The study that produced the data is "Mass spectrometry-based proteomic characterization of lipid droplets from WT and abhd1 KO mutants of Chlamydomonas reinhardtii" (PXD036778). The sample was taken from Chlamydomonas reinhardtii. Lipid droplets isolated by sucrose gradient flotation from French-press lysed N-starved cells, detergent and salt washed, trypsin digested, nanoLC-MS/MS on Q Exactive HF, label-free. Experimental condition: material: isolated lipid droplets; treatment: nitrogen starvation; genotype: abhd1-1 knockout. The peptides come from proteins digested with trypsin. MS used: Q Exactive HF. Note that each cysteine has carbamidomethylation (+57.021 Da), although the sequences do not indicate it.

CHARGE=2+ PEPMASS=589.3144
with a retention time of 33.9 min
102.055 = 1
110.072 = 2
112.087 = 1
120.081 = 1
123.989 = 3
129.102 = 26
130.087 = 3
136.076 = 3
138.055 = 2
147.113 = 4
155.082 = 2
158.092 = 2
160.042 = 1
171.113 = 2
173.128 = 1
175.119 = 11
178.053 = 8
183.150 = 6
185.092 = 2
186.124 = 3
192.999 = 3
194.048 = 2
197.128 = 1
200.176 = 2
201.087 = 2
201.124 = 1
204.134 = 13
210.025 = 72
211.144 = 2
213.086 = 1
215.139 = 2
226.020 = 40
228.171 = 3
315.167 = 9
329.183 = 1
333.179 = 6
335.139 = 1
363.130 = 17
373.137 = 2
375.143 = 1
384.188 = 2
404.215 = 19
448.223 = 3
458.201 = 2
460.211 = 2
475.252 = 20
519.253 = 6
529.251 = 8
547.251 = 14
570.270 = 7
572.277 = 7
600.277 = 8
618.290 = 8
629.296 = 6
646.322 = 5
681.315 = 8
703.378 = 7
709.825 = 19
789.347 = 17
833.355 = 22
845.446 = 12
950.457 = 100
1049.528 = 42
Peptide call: KVSGW[Dioxidation]LAAEGK
How sure: 75%
Alternative assignments: another sequence or form 25%
Observed mass: 1176.614 Da
Annotation: 102.055 -> immonium E; 129.102 -> y1-H2O; 130.087 -> y1-NH3; 147.113 -> y1; 186.124 -> y2-H2O; 200.176 -> a2; 201.087 -> internal AE; 204.134 -> y2; 211.144 -> b2-NH3; 228.171 -> b2; 315.167 -> y3-H2O; 333.179 -> y3; 363.130 -> internal SGW[Dioxidation]; 404.215 -> y4; 475.252 -> y5; 703.378 -> b6; 845.446 -> b8; 950.457 -> y9; 1049.528 -> y10